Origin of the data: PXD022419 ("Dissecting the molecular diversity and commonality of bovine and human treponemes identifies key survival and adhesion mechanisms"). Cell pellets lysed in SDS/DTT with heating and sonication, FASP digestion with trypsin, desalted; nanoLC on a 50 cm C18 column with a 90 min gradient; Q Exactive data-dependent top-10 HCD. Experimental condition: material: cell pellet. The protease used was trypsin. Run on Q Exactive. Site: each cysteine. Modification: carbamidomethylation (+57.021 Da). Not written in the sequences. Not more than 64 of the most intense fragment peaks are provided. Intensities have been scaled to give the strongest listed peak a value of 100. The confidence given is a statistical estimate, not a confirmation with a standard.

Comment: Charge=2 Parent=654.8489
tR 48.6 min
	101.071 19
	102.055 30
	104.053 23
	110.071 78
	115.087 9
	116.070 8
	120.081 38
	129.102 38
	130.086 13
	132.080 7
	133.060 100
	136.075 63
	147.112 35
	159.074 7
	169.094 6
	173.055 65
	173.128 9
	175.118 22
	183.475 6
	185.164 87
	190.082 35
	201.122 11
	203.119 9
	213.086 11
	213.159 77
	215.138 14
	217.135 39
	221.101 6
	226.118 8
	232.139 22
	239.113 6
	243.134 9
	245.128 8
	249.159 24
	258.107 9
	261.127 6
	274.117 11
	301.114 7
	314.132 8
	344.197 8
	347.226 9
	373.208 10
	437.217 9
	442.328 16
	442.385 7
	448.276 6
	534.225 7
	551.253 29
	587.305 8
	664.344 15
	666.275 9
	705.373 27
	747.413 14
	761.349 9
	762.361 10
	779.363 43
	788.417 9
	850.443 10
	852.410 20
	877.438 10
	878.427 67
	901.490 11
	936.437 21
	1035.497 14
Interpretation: LVMLM[Oxidation]AGETSIK [less likely, 35%]; alternatively IVMLM[Oxidation]AGETSIK [less likely, 30%]; alternatively IVMIM[Oxidation]AGETSIK [less likely, 30%]
I/L variants: identical fragment masses.
Measured neutral mass: 1307.683 Da
What each peak is (first sequence):
102.055,immonium E
104.053,immonium M
129.102,y(1)-H2O+
130.086,y(1)-NH3+
147.112,y(1)+
185.164,a(2)+
213.159,b(2)+
258.107,internal AGE
344.197,b(3)+
347.226,y(3)+
448.276,y(4)+
705.373,y(7)+
788.417,y(8)-CH4SO+
852.410,y(8)+
901.490,y(9)-CH4SO+